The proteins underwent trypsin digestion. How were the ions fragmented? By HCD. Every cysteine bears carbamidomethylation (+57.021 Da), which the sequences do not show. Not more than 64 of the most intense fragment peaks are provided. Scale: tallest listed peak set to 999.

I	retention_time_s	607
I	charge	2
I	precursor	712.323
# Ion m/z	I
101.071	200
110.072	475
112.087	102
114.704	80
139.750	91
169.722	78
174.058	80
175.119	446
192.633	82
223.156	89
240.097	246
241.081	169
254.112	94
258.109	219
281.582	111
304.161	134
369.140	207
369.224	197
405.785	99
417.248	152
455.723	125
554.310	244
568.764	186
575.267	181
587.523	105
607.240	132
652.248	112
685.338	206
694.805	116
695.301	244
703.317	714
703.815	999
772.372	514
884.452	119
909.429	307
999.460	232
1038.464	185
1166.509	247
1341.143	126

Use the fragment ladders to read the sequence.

Precursor record: m/z 712.323 | charge 2+ | neutral mass 1422.631 Da.

The y series goes from the C-terminus, and its starting value is water plus a proton (19.018):
y1 175.119: +156.101 = R
y2 304.161: +129.042 = E
y3 417.248: +113.087 = L/I
y4 554.310: +137.062 = H
y5 685.338: +131.028 = M
y6 772.372: +87.034 = S
y7 909.429: +137.057 = H
y8 1038.464: +129.035 = E
Remaining mass between the last y ion and MH+: 385.17 = a gap (residues unknown)

Sequence with mass gaps: [gap 385.17]EHSMHLER. Any L could be I.

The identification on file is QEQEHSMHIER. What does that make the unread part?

QEQ accounts for the 385.17 gap (calc. 385.160).
Total: 1422.631 Da calculated, 1422.631 Da from the precursor.

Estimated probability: 0.99
Peak identities:
175.12,y1
304.16,y2
417.25,y3
554.31,y4
685.34,y5
772.37,y6
909.43,y7
1038.46,y8
258.11,b2
575.27,y9-NH3 2+
240.10,b2-H2O
241.08,b2-NH3
369.14,b3-NH3
101.07,a1
703.32,precursor-H2O 2+
703.82,precursor-NH3 2+
110.07,Imm-H
112.09,Imm-R-NH3